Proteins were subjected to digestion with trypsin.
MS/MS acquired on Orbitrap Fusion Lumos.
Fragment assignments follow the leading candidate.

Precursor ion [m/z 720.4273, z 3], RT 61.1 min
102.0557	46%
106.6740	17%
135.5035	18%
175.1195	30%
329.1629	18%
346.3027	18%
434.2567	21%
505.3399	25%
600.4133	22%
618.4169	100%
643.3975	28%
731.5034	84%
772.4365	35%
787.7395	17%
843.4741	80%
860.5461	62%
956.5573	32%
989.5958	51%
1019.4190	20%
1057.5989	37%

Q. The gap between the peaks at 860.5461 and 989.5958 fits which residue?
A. A residue mass of 129.0426, that of glutamate (E), matches the observed gap of 129.0497.

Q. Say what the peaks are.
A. y1 +R = 175.1195 | y5 = 643.3975 | y6 +E = 772.4365 | y7 +A = 843.4741 | y8 +L = 956.5573 | y9 +T = 1057.5989 | b2 +(tmtpro)-LS = 505.3399 | b3 +L = 618.4169 | b4 +L = 731.5034 | b5 +E = 860.5461 | b6 +E = 989.5958 | b3-18 = 600.4133 | imm(E) = 102.0557

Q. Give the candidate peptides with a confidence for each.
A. (tmtpro)-LSLLEELTLAENQLLR [high]